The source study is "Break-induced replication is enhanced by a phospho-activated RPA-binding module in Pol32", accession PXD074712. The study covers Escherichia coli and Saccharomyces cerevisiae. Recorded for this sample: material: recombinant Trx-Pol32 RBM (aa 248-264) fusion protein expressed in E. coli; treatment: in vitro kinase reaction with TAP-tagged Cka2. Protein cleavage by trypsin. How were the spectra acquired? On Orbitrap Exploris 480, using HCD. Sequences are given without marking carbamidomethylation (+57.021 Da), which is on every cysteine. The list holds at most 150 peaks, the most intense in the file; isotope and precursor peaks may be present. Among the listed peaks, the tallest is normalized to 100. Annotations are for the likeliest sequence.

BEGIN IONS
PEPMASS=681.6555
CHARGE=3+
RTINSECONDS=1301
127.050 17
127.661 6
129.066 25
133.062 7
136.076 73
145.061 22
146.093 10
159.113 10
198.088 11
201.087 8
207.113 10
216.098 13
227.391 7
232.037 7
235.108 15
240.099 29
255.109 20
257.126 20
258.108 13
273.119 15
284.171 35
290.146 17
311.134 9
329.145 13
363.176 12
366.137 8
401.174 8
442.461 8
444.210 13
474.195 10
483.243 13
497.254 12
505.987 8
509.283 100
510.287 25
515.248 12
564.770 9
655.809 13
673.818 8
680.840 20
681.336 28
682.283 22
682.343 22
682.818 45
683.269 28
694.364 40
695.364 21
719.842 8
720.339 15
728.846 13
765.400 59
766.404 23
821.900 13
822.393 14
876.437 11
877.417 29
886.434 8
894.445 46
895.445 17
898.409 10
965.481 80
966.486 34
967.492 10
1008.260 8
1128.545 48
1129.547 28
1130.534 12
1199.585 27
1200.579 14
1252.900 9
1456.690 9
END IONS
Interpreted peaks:
* 127.050 = b2-H2O
* 129.066 = internal AG
* 136.076 = Y immonium
* 145.061 = b2
* 198.088 = internal SQ-H2O
* 201.087 = internal AE
* 207.113 = internal AY-CO
* 216.098 = internal SQ
* 235.108 = internal AY
* 240.099 = internal EQ-H2O
* 255.109 = b3-H2O
* 257.126 = internal QQ
* 258.108 = internal EQ
* 273.119 = b3
* 284.171 = y2
* 311.134 = internal EQA-H2O
* 329.145 = internal EQA
* 363.176 = internal PQH
* 401.174 = b4
* 444.210 = internal QSVE
* 483.243 = y9++
* 509.283 = y4
* 510.287 = y4 isotope
* 564.770 = y10++
* 655.809 = y12-NH3++
* 694.364 = y6
* 695.364 = y6 isotope
* 719.842 = y13-H2O++
* 728.846 = y13++
* 765.400 = y7
* 766.404 = y7 isotope
* 821.900 = y15++
* 876.437 = y8-H2O
* 877.417 = y8-NH3
* 894.445 = y8
* 895.445 = y8 isotope
* 965.481 = y9
* 966.486 = y9 isotope
* 967.492 = y9 2nd isotope
* 1128.545 = y10
* 1129.547 = y10 isotope
* 1199.585 = y11
* 1200.579 = y11 isotope
* 1456.690 = y13
Top candidate: GSQQSVEQAYAEAGQPQHK
Estimated confidence: almost certain, 99%
Other contenders: none found
Mass error: -0.3 ppm | Bonds covered: 12 of 18 | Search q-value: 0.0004 | Protein match: UDP-N-acetylglucosamine--N-acetylmuramyl-(pentapeptide) pyrophosphoryl-undecaprenol N-acetylglucosamine transferase (murG, Q8X9Y8) | Position in protein: 221-239 | Organism: Escherichia coli